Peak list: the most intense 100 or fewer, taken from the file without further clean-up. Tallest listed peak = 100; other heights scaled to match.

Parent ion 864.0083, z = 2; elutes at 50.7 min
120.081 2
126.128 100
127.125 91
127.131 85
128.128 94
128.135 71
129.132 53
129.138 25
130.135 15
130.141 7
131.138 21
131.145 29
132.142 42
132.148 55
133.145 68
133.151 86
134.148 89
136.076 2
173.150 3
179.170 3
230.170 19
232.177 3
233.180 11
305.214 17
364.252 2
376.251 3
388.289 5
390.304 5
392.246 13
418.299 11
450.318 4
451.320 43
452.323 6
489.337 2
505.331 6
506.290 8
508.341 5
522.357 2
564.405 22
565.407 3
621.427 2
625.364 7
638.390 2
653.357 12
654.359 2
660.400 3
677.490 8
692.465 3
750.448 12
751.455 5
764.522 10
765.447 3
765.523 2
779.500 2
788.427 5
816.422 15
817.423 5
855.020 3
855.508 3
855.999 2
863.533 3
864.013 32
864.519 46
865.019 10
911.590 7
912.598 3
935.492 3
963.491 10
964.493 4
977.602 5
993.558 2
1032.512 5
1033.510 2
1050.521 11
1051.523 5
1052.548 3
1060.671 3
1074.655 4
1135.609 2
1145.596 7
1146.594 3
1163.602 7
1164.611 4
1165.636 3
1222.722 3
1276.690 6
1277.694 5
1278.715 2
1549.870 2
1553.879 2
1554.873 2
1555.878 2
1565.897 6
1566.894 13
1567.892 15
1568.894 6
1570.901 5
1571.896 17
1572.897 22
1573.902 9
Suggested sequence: (+304.21)-SNFYFSIIK(+304.21) (high, 99%)
Calculated monoisotopic mass: 1725.9951 Da; Precursor error: +4.0 ppm; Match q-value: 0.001; Protein: Isoleucine--tRNA ligase, mitochondrial (IARS2, Q9NSE4); Species: Homo sapiens; Neutral mass: 1726.002 Da; Order not fixed by the main ion series: none
Fragment assignments:
reporter: 126.13
reporter: 128.13
reporter: 127.13
reporter: 134.15
reporter: 133.15
reporter: 127.13
reporter: 128.14
reporter: 133.15
reporter: 132.15
reporter: 129.13
y1: 451.32
reporter: 132.14
reporter: 131.15
reporter: 129.14
y2: 564.41
reporter: 131.14
whole tag: 305.21
b4: 816.42
reporter: 130.14
b1: 392.25
b3: 653.36
b6: 1050.52
y4: 764.52
b5: 963.49
y3: 677.49
b2: 506.29
b7-H2O: 1145.60
reporter: 130.14
a3: 625.36
b7: 1163.60
y5: 911.59
b8: 1276.69
y1+i: 452.32
b6+i: 1051.52
b6-H2O: 1032.51
a4: 788.43
b4+i: 817.42
b8+i: 1277.69
b5+i: 964.49
y6: 1074.66
b7+i: 1164.61
b7-H2O+i: 1146.59
a5: 935.49
y5+i: 912.60
y2+i: 565.41
b6-H2O+i: 1033.51
a7: 1135.61
y4+i: 765.52
a1: 364.25
b3+i: 654.36
immonium Y: 136.08
immonium F: 120.08

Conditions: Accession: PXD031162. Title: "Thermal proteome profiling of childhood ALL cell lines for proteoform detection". Sample organism: Homo sapiens. The sample was digested using trypsin. The fragmentation method was HCD, and the measurements were made on Q Exactive HF.